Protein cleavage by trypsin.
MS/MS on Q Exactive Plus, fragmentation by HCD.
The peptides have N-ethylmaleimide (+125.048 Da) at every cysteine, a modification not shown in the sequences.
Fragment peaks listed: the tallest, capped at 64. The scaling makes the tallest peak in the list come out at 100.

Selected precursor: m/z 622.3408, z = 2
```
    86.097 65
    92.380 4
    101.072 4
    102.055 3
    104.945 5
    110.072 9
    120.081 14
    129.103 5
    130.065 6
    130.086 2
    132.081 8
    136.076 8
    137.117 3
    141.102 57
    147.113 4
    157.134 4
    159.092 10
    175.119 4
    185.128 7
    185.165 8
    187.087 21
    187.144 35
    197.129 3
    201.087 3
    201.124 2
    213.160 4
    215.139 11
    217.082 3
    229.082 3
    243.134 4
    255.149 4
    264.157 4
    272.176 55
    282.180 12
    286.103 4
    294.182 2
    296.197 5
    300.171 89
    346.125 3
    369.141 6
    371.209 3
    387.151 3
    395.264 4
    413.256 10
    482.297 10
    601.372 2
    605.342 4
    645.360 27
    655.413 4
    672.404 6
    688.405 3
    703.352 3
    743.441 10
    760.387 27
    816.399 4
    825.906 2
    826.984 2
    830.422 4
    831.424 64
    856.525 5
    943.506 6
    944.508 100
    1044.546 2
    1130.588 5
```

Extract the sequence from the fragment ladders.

In neutral form, the 2+ precursor at m/z 622.3408 has a mass of 1242.667 Da.

y series, read from the C-terminus, starting from water plus a proton (19.018):
y1 185.128: +166.110 = R(+10.01)
y2 282.180: +97.052 = P
y3 395.264: +113.084 = L/I
y4 482.297: +87.033 = S
y5 645.360: +163.063 = Y
y6 760.387: +115.027 = D
y7 831.424: +71.037 = A
y8 944.508: +113.084 = L/I
y9 1130.588: +186.080 = W
Taking the last y ion from MH+ leaves 113.09 = L/I

The b series is read from the N-terminus and starts from a proton (1.007):
b2 300.171: +299.164 = a gap, perhaps L/I + W
b3 413.256: +113.085 = L/I

Match = LWLADYSLPR[Label:13C(6)15N(4)], mass (calc.) = 1242.664 Da. The masses do not tell L from I, so that choice is not read from the ladders.

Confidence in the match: 99%
Ion assignments:
- 185.13: y1
- 282.18: y2
- 395.26: y3
- 482.30: y4
- 645.36: y5
- 760.39: y6
- 831.42: y7
- 944.51: y8
- 1130.59: y9
- 300.17: b2
- 413.26: b3
- 272.18: a2
- 201.12: int SL
- 371.21: int WLA
- 86.10: immonium L/I
- 136.08: immonium Y
- 159.09: immonium W